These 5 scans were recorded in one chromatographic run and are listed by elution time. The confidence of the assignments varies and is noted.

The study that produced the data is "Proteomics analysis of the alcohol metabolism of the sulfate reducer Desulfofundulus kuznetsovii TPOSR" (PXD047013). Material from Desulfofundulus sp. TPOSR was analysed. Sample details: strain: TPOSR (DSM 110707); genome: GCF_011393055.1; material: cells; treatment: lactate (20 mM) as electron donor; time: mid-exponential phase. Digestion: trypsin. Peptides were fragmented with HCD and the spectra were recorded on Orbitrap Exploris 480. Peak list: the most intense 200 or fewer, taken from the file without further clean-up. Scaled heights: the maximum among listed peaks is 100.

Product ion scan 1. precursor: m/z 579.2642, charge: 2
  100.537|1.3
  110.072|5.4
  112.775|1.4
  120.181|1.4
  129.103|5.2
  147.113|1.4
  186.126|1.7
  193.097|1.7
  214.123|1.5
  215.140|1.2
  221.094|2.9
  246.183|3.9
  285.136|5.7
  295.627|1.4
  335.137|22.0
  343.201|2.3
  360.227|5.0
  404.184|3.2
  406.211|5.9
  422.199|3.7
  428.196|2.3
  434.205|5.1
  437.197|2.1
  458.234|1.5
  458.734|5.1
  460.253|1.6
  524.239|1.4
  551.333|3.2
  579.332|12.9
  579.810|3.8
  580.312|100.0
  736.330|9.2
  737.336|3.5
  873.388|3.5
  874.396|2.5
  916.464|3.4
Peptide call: FHHPDDFSR, fair, 70% or another sequence or form, speculative, 30%
Fragment ions: 110.072 = imm. H, 285.136 = b2, 404.184 = b3-H2O, 422.199 = b3, 428.196 = y7-H2O(2+), 437.197 = y7(2+), 736.330 = y6, 737.336 = y6 isotope, 873.388 = y7, 874.396 = y7 isotope

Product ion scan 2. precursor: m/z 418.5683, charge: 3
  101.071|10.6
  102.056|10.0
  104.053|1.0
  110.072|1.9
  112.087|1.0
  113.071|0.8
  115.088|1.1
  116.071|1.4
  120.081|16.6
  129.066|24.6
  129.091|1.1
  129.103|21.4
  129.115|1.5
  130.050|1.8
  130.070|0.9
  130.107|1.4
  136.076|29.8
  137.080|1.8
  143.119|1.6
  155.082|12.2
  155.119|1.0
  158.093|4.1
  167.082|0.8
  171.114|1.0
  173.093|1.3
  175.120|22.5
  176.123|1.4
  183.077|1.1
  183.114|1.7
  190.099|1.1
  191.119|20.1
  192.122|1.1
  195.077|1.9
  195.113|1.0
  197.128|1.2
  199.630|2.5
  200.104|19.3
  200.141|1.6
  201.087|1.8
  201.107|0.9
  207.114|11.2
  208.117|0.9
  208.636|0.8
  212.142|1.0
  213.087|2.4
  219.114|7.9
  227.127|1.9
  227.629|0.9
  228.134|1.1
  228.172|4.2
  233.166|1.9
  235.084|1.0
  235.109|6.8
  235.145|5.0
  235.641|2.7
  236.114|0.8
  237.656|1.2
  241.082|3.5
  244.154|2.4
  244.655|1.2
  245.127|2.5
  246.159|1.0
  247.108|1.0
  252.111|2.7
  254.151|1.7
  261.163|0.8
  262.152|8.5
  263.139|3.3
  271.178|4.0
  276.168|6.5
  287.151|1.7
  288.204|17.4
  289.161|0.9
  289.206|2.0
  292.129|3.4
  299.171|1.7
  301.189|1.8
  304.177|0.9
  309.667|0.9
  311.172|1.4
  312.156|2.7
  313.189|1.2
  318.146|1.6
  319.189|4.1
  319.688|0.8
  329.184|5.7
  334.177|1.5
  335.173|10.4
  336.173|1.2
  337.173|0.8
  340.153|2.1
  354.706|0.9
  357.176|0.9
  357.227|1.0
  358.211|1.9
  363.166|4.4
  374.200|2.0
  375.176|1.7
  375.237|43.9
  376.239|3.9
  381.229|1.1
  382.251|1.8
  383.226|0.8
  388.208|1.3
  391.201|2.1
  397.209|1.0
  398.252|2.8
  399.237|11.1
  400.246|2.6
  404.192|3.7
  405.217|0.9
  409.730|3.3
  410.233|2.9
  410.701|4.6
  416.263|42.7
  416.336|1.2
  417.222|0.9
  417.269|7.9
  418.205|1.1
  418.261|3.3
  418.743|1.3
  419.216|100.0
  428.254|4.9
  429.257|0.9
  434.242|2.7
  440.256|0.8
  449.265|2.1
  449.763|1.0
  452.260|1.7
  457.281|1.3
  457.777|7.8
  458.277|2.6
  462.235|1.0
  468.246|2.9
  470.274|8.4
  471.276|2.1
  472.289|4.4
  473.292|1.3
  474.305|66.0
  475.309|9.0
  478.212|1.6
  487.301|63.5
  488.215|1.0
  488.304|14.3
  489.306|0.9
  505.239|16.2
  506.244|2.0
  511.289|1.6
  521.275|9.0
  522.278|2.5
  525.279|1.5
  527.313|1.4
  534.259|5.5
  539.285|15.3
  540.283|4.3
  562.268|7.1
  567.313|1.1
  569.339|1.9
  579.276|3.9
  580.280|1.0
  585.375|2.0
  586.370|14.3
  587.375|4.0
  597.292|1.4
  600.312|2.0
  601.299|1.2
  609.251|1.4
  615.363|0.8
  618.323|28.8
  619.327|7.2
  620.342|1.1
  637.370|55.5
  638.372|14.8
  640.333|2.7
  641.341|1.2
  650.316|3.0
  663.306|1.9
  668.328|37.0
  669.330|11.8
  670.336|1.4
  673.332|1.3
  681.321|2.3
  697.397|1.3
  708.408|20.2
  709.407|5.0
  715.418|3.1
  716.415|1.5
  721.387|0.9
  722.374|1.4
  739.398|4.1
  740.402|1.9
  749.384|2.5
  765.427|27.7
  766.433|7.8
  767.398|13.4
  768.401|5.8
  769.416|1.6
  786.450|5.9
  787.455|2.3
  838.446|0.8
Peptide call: EE[Dehydrated]VKAEVAQLR, tentative, 55% or E[Dehydrated]EVKAEVAQLR, speculative, 35%
Localization is not certain.
Fragment ions for the first candidate: 101.071 = imm. Q, 102.056 = a1, 112.087 = imm. R-NH3, 129.115 = imm. R, 158.093 = y1-NH3, 175.120 = y1, 176.123 = y1 isotope, 208.636 = y3(2+), 213.087 = a2, 235.641 = y4-NH3(2+), 241.082 = b2, 244.154 = y4(2+), 244.655 = y4(2+) isotope, 271.178 = y2-NH3, 288.204 = y2, 289.206 = y2 isotope, 299.171 = int(VAQ), 311.172 = int(KAE-H2O), 312.156 = a3, 313.189 = int(AQL), 329.184 = int(KAE), 340.153 = b3, 358.211 = y6(2+), 398.252 = y3-H2O, 399.237 = y3-NH3, 416.263 = y3, 417.269 = y3 isotope, 428.254 = int(VKAE), 429.257 = int(VKAE) isotope, 449.265 = y8-NH3(2+), 449.763 = y8-NH3(2+) isotope, 457.777 = y8(2+), 458.277 = y8(2+) isotope, 468.246 = b4, 470.274 = y4-NH3, 471.276 = y4-NH3 isotope, 487.301 = y4, 488.304 = y4 isotope, 489.306 = y4 2nd isotope, 511.289 = a5, 521.275 = b5-H2O, 522.278 = b5-H2O isotope, 539.285 = b5, 540.283 = b5 isotope, 569.339 = y5-NH3, 586.370 = y5, 587.375 = y5 isotope, 640.333 = a6, 641.341 = a6 isotope, 650.316 = b6-H2O, 668.328 = b6, 669.330 = b6 isotope, 670.336 = b6 2nd isotope, 697.397 = y6-H2O, 715.418 = y6, 716.415 = y6 isotope, 739.398 = a7, 740.402 = a7 isotope, 749.384 = b7-H2O, 767.398 = b7, 768.401 = b7 isotope, 786.450 = y7, 787.455 = y7 isotope

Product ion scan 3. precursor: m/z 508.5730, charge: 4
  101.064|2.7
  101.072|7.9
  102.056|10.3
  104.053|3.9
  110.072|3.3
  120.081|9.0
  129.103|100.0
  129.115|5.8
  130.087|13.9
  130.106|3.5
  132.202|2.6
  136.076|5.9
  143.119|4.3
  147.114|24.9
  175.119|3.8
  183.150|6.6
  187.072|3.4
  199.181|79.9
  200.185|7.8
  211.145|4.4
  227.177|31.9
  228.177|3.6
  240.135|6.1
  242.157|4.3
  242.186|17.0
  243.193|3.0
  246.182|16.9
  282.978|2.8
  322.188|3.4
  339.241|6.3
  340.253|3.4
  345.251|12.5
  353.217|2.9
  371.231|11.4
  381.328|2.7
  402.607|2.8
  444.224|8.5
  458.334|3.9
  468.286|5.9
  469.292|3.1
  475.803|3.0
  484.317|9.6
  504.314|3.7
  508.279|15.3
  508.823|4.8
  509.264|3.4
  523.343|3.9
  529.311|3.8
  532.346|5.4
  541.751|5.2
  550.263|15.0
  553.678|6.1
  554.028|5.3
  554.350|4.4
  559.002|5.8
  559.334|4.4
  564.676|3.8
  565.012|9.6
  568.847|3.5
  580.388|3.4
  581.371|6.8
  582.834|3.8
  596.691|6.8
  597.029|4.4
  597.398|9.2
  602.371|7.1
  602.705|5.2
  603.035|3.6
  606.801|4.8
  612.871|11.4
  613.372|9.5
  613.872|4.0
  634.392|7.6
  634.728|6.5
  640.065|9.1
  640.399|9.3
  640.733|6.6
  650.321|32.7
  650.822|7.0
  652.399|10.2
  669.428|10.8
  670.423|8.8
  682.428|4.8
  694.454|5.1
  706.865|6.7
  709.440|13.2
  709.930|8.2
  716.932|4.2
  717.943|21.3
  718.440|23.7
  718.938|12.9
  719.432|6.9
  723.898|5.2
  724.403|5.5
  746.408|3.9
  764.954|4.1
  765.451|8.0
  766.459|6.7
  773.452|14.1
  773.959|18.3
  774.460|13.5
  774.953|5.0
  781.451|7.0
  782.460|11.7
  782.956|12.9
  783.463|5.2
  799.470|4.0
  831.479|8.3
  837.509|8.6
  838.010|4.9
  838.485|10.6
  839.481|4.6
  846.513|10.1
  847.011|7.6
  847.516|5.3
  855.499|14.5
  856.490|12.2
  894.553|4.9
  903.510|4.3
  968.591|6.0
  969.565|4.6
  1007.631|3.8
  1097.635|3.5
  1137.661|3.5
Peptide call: ILLKEPIKQLGEQT[Dehydrated]LVVK, fair, 70% or ILLKEPIKQLGE[Dehydrated]QTLVVK, speculative, 20% or another sequence or form, speculative, 10%
Localization is not certain.
Fragment ions for the first candidate: 101.072 = imm. Q, 102.056 = imm. E, 129.103 = y1-H2O, 130.087 = y1-NH3, 130.106 = y1-H2O isotope, 147.114 = y1, 183.150 = int(PI-CO), 187.072 = int(GE), 199.181 = a2, 200.185 = a2 isotope, 211.145 = int(PI), 227.177 = b2, 228.177 = b2 isotope, 242.186 = int(LK), 246.182 = y2, 339.241 = int(PIK), 345.251 = y3, 371.231 = int(LKE), 458.334 = y4, 468.286 = int(LKEP), 469.292 = int(LKEP) isotope, 484.317 = int(LLKE), 504.314 = precursor-NH3(4+), 523.343 = b9-H2O(2+), 532.346 = b9(2+), 564.676 = y15(3+), 580.388 = int(PIKQL), 597.398 = b5, 602.371 = y16(3+), 602.705 = y16(3+) isotope, 603.035 = y16(3+) 2nd isotope, 612.871 = y11(2+), 613.372 = y11(2+) isotope, 613.872 = y11(2+) 2nd isotope, 640.065 = y17(3+), 640.399 = y17(3+) isotope, 640.733 = y17(3+) 2nd isotope, 652.399 = y6-NH3, 669.428 = y6, 694.454 = b6, 717.943 = y13(2+), 718.440 = y13(2+) isotope, 718.938 = y13(2+) 2nd isotope, 773.452 = y14-H2O(2+), 773.959 = y14-H2O(2+) isotope, 774.460 = y14-H2O(2+) 2nd isotope, 781.451 = y7-NH3, 782.460 = y14(2+), 782.956 = y14(2+) isotope, 783.463 = y14(2+) 2nd isotope, 837.509 = y15-H2O(2+), 838.010 = y15-H2O(2+) isotope, 846.513 = y15(2+), 847.011 = y15(2+) isotope, 847.516 = y15(2+) 2nd isotope, 855.499 = y8, 968.591 = y9

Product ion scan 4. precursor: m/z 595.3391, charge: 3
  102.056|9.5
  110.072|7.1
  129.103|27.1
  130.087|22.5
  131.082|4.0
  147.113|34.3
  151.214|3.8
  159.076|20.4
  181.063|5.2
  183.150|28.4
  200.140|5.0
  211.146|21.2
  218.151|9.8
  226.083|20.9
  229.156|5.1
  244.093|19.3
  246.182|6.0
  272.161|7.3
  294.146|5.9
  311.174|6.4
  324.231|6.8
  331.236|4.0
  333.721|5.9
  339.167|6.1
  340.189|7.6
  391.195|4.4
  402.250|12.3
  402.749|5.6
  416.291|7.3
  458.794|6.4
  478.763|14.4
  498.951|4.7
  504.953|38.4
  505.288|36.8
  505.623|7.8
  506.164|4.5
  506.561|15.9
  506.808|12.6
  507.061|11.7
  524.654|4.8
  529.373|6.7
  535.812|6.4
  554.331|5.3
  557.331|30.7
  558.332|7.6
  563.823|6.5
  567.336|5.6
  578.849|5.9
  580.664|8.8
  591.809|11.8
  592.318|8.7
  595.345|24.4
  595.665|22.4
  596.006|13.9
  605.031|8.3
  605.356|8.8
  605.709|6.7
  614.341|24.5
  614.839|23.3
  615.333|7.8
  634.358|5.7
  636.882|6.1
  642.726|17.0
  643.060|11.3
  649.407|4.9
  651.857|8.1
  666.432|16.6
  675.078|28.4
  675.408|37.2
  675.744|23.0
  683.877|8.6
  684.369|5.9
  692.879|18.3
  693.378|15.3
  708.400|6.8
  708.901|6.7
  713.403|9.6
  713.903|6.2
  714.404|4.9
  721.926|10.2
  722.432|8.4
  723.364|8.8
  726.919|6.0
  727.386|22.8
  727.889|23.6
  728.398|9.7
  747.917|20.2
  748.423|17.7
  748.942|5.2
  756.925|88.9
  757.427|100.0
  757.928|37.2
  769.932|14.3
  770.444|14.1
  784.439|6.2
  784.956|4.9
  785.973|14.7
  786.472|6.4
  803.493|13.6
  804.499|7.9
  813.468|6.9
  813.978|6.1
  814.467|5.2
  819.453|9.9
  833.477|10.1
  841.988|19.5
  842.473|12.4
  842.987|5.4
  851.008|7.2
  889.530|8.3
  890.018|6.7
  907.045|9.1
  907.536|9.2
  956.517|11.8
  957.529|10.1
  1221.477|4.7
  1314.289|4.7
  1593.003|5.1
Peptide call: TGLPLLAVLPVDPELAK + a potassium ion in place of a proton (+37.956 Da) (site open), good, 90%
Fragment ions: 102.056 = imm. E, 129.103 = y1-H2O, 130.087 = y1-NH3, 131.082 = a2, 147.113 = y1, 159.076 = b2, 200.140 = y2-H2O, 218.151 = y2, 272.161 = b3, 324.231 = int(LPL), 331.236 = y3, 340.189 = int(PEL), 504.953 = y14(3+), 505.288 = y14(3+) isotope, 505.623 = y14(3+) 2nd isotope, 557.331 = y5, 558.332 = y5 isotope, 651.857 = y12(2+), 708.400 = y13(2+), 708.901 = y13(2+) isotope, 747.917 = y14-H2O(2+), 748.423 = y14-H2O(2+) isotope, 756.925 = y14(2+), 757.427 = y14(2+) isotope, 757.928 = y14(2+) 2nd isotope, 813.468 = y15(2+), 833.477 = y16-NH3(2+), 841.988 = y16(2+)

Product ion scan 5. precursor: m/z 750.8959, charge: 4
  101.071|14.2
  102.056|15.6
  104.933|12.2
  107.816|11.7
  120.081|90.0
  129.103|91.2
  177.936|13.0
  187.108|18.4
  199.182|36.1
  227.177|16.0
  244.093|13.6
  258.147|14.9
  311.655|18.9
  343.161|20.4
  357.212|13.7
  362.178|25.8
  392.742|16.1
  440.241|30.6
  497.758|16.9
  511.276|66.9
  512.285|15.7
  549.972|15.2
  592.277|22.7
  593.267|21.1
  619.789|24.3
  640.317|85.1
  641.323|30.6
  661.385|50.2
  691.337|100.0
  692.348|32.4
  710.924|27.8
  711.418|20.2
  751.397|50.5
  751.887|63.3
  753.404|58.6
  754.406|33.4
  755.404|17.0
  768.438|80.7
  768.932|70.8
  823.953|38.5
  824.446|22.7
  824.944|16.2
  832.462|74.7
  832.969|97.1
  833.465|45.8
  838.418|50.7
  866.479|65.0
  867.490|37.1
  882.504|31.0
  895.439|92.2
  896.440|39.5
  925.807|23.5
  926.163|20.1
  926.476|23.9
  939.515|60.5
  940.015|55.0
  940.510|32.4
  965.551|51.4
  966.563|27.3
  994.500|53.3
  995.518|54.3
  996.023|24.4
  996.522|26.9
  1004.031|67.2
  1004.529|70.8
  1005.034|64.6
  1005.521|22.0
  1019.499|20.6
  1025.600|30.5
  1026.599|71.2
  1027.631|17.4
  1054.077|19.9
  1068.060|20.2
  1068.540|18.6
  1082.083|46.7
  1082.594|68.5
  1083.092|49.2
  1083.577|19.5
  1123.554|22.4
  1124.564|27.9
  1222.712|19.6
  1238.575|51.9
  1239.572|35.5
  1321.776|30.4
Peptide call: KYN[Deamidated]GQVFGVEDVQDVVEKVLIEAGHAR, good, 90% or KYNGQ[Deamidated]VFGVEDVQDVVEKVLIEAGHAR, speculative, 5%
Localization is not certain.
Fragment ions for the first candidate: 101.071 = imm. Q, 102.056 = imm. E, 120.081 = imm. F, 199.182 = int(LI-CO), 227.177 = int(LI), 244.093 = int(QD), 258.147 = int(EK), 311.655 = y6-H2O(2+), 343.161 = int(DVQ), 357.212 = int(VEK), 440.241 = y4, 497.758 = b9(2+), 511.276 = y5, 592.277 = b5, 619.789 = b11(2+), 640.317 = y6, 641.323 = y6 isotope, 661.385 = y12(2+), 691.337 = b6, 710.924 = y13(2+), 753.404 = y7, 754.406 = y7 isotope, 755.404 = y7 2nd isotope, 768.438 = y14(2+), 823.953 = y15-NH3(2+), 832.462 = y15(2+), 832.969 = y15(2+) isotope, 833.465 = y15(2+) 2nd isotope, 838.418 = b7, 866.479 = y8, 867.490 = y8 isotope, 895.439 = b8, 896.440 = b8 isotope, 939.515 = y17(2+), 940.015 = y17(2+) isotope, 940.510 = y17(2+) 2nd isotope, 965.551 = y9, 966.563 = y9 isotope, 994.500 = b9, 995.518 = y18-NH3(2+), 996.023 = y18-NH3(2+) isotope, 996.522 = y18-NH3(2+) 2nd isotope, 1004.031 = y18(2+), 1004.529 = y18(2+) isotope, 1005.034 = y18(2+) 2nd isotope, 1068.060 = b19(2+), 1082.083 = y20(2+), 1123.554 = b10, 1124.564 = b20(2+), 1222.712 = y11, 1238.575 = b11, 1239.572 = b11 isotope, 1321.776 = y12